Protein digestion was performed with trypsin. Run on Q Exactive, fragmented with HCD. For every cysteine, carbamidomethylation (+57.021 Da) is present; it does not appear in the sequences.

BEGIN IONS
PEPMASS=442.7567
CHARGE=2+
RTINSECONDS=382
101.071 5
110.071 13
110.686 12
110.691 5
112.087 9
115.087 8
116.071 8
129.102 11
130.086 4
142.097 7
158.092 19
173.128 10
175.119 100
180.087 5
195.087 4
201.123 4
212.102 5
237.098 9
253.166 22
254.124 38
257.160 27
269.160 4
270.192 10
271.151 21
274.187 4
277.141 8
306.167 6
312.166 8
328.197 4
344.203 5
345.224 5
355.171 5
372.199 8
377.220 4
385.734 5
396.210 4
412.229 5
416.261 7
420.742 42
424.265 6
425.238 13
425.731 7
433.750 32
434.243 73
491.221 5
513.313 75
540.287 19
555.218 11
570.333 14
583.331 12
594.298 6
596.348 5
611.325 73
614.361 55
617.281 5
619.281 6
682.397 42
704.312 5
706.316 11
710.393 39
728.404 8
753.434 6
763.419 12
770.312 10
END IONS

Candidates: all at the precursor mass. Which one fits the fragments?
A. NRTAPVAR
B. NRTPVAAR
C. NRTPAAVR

Best fit: C

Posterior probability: 99%
Annotation: 175.12: y1, 513.31: y5, 611.33: b6, 434.24: precursor-NH3++, 614.36: y6, 682.40: a7, 710.39: b7, 254.12: b2-NH3, 433.75: precursor-H2O++, 257.16: y5++, 271.15: b2, 158.09: y1-NH3, 540.29: b5, 583.33: a6, 112.09: imm R-NH3, 372.20: b3, 416.26: y4, 306.17: b6++, 753.43: y7-NH3, 594.30: b6-NH3, 385.73: y7++, 355.17: b3-NH3, 596.35: y6-H2O, 345.22: y3, 344.20: a3, 328.20: y3-NH3, 377.22: y7-NH3++, 274.19: y2